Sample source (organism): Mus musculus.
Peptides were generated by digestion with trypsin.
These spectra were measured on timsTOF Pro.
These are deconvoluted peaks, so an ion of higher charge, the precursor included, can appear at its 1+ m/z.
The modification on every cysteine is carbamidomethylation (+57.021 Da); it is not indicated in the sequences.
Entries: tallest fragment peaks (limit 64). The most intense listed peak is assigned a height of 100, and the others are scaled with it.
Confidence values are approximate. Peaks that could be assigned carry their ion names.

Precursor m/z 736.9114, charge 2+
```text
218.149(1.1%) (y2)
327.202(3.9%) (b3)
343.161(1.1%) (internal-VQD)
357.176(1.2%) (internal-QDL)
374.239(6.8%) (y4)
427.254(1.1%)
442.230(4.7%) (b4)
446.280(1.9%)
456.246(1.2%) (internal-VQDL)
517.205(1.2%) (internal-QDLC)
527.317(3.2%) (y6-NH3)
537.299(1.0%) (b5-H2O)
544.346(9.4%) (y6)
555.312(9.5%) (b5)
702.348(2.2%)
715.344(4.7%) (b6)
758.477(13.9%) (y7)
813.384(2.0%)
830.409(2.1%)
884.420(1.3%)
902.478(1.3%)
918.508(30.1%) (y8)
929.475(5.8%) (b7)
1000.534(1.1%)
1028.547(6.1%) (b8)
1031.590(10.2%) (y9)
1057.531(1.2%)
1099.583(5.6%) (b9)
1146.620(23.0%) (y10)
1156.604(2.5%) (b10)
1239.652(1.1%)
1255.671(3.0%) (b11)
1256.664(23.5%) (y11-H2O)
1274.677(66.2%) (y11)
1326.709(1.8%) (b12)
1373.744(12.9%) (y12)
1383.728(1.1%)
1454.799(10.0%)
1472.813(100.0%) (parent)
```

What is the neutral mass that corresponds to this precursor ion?
1471.808 Da, which is the difference m/z − 1.00728 multiplied by 2.

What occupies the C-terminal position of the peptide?
It is lysine (K).

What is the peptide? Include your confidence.
* VVQDLCK(hib)VAGVAK: probable, 90%

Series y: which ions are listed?
y2, y4, y6, y7, y8, y9, y10, y11 and y12.

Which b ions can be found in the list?
b3, b4, b5, b6, b7, b8, b9, b10, b11 and b12.

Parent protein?
Electron transfer flavoprotein subunit alpha, mitochondrial (Etfa, Q99LC5), residues 63 to 75.